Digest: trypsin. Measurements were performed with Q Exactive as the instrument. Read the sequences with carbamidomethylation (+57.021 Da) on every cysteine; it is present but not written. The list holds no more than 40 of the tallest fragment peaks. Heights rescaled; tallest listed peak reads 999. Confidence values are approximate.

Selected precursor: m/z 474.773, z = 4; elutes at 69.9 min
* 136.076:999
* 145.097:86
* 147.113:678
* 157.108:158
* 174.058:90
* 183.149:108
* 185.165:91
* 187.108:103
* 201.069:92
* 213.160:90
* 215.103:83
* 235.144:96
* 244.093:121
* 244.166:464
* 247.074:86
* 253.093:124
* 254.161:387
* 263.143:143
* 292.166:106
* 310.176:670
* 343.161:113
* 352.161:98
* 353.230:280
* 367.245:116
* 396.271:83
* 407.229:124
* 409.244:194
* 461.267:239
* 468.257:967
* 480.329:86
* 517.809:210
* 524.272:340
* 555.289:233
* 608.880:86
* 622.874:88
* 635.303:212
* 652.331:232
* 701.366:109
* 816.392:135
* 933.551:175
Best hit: RPVDSPLRLPLQDVYK 0.99
Mods: none | Calculated monoisotopic mass: 1895.0629 Da | Cleavages seen: 11 of 15 | Neutral mass: 1895.063 Da
Peak annotations: 147.113 -> y1 | 310.176 -> y2 | 409.244 -> y3 | 524.272 -> y4 | 254.161 -> b2 | 353.230 -> b3 | 468.257 -> b4 | 555.289 -> b5 | 461.267 -> b8++ | 517.809 -> b9++ | 622.874 -> b11++ | 292.166 -> y2-H2O | 187.108 -> int. VD-CO | 215.103 -> int. VD | 244.093 -> int. QD | 343.161 -> int. QDV | 367.245 -> int. PLR | 480.329 -> int. PLRL | 136.076 -> Imm-Y